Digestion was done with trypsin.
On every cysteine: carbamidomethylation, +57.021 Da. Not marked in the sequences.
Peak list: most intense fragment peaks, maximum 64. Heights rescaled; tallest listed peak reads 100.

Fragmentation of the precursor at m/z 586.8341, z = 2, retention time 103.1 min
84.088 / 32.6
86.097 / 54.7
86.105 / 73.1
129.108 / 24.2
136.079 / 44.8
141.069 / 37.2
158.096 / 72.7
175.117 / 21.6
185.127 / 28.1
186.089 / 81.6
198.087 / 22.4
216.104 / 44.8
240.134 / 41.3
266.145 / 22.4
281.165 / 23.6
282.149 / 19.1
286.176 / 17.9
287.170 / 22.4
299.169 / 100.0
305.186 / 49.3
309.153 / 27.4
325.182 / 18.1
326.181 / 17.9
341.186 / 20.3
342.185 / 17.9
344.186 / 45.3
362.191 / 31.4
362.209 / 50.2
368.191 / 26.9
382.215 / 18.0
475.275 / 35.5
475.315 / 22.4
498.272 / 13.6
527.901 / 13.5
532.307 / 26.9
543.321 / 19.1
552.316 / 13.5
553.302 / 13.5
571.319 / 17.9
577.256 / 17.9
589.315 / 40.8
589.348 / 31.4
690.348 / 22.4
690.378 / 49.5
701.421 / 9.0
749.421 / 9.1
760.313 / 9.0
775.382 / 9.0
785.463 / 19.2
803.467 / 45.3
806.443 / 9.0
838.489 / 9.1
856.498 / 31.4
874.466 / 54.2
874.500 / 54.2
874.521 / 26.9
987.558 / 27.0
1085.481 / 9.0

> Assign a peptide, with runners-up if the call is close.
NAIALTGGIGTGK (confidence 99%)

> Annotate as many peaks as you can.
86.097 [immonium L/I], 186.089 [b2], 281.165 [b3-H2O], 282.149 [b3-NH3], 286.176 [internal-ALT], 287.170 [y3-H2O], 299.169 [b3], 305.186 [y3], 344.186 [y4-H2O], 362.209 [y4], 532.307 [y6], 571.319 [y7-H2O], 690.378 [y8], 785.463 [y9-H2O], 803.467 [y9], 856.498 [y10-H2O], 874.500 [y10]

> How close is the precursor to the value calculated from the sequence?
The error is -2.1 ppm relative to the theoretical m/z of 586.8353.

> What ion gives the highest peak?
It is b3 at m/z 299.169: the first 3 residues (NAI), charge 1+.

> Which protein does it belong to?
Dephospho-CoA kinase (coaE, O25502, Helicobacter pylori), residues 5 to 17.